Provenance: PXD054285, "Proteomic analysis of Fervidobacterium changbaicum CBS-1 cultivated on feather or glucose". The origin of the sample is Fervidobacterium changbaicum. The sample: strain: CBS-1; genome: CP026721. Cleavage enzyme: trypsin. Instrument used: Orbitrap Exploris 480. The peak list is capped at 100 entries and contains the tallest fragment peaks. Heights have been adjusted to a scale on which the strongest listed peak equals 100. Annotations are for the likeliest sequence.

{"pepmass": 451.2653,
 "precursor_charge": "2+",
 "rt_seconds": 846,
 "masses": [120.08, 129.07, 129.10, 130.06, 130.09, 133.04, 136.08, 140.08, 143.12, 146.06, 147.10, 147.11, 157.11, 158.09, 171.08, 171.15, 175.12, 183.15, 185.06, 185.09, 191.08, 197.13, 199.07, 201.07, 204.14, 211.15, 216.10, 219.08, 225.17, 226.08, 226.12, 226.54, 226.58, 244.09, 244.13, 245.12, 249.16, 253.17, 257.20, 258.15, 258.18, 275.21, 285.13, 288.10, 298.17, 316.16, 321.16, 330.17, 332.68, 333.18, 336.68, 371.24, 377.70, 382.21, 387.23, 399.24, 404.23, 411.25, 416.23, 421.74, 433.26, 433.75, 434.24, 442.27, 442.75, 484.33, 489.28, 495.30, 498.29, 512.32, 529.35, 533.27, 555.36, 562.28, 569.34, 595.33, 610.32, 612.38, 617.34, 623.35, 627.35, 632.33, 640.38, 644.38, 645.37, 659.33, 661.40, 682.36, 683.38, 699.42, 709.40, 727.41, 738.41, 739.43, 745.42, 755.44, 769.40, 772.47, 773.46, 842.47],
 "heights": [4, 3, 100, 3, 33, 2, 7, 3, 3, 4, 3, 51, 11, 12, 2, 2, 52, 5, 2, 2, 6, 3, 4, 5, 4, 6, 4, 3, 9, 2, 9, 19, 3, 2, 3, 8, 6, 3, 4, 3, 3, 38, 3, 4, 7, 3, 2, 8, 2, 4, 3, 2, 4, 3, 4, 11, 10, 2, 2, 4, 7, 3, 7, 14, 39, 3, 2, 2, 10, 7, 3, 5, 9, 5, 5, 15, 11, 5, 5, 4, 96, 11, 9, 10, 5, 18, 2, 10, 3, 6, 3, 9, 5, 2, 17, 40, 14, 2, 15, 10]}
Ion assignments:
y1	175.12
y4	404.23
y5	533.27
y6	632.33
y7	745.42
b5	569.34
b6	640.38
b7	727.41
y1-H2O	157.11
y1-NH3	158.09
y2-NH3	245.12
y3-NH3	316.16
b2-NH3	253.17
b6-NH3	623.35
b7-H2O	709.40
a6	612.38
a7	699.42
prec-H2O++	442.27
prec-NH3++	442.75
Leading candidate: RLVEAASR (0.99)
Molecular formula: C37H68N14O12
Mass error: +2.1 ppm
Matched intensity: 23%
Backbone bonds with an ion: 7 of 7
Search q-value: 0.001
From protein: Sodium ion-translocating decarboxylase subunit beta (CBS1_05675, A0ABX5QS03)
Location: 256-263
Probably co-isolated: RLELDKK [z=2] - y1 147.11, y2 275.21, b3 399.24, b4 512.32, b5 627.35, b6 755.44